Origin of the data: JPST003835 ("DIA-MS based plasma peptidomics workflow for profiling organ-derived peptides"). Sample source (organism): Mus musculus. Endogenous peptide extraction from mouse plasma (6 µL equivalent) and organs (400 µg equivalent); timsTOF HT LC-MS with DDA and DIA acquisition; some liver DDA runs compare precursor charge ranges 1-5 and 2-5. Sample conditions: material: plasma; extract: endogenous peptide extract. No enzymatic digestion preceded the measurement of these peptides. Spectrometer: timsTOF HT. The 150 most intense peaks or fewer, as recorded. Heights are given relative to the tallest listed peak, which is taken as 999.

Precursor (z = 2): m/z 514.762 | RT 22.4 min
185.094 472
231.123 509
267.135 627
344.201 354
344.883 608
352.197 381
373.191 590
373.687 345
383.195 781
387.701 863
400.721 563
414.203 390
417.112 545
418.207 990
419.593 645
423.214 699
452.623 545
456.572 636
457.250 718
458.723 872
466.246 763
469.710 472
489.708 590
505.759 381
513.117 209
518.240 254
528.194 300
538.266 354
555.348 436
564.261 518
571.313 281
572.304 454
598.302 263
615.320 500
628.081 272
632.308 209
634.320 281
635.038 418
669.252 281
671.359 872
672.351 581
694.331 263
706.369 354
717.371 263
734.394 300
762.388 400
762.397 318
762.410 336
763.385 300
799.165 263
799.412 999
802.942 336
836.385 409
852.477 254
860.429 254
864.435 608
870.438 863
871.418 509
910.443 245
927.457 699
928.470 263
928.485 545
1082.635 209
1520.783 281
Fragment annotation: [(267.135, "y2"), (414.203, "y3"), (671.359, "y5"), (799.412, "y6"), (870.438, "y7"), (927.457, "y8"), (615.320, "b6"), (762.388, "b7"), (910.443, "y8-NH3"), (598.302, "b6-NH3"), (373.191, "b7-NH3 2+"), (423.214, "b8-H2O 2+"), (734.394, "a7"), (505.759, "parent-H2O 2+"), (457.250, "int(AQTR)")]
Possible identities:
1. TGAQTRFTF (prob. 99%)
Mods: none
Molecular formula: C46H69N13O14
Intensity explained: 28%
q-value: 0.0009
Protein: Bridge-like lipid transfer protein family member 1 (Bltp1, A2AAE1)
Residues: 3012-3020
Protein's organism: Mus musculus
Neutral mass: 1027.509 Da